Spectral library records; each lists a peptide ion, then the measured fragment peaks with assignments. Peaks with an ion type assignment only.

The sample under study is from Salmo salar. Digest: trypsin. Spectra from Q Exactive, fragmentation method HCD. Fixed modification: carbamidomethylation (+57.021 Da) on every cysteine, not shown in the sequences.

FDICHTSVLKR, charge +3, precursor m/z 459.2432
110.072 10 imm(H)
120.081 100 imm(F)
133.043 7 imm(C(cam))
175.119 14 y1+
201.123 9 internal DI-CO
229.118 3 internal DI
235.108 9 a2+
239.114 2 internal HT
263.103 6 b2+
274.121 2 internal IC
298.098 12 internal CH
303.215 3 y2+
411.753 11 y7-H2O++
416.296 5 y3+
420.757 9 y7++
491.764 5 y8-H2O++
492.263 6 y8-NH3++
500.773 8 y8++
548.306 4 y9-H2O++
602.398 9 y5+
605.824 3 y10-H2O++
614.825 7 y10++
703.443 13 y6+
840.503 7 y7+
1000.544 3 y8+
Match probability: 0.99

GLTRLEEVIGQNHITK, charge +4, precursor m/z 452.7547
102.055 9 imm(E)
110.072 14 imm(H)
129.102 44 y1-H2O+
130.086 14 y1-NH3+
143.118 100 a2+
147.113 23 y1+
171.112 17 b2+
185.165 36 internal VI-CO
201.123 31 internal EV-CO
213.160 5 internal VI
229.118 15 internal EV
230.150 7 y2-H2O+
244.165 19 a3+
248.158 11 y2+
251.149 10 internal HI
252.108 6 internal NH
361.244 4 y3+
362.194 4 y6-NH3++
390.702 5 y7-NH3++
399.217 25 y7++
437.188 7 internal GQNH
455.757 12 y8++
500.280 8 internal TRLE
612.343 5 y5+
670.382 4 b6+
780.402 6 y7-NH3+
781.420 4 b7-H2O+
797.425 32 y7+
799.435 16 b7+
898.493 4 b8+
910.504 8 y8+
Match probability: 0.99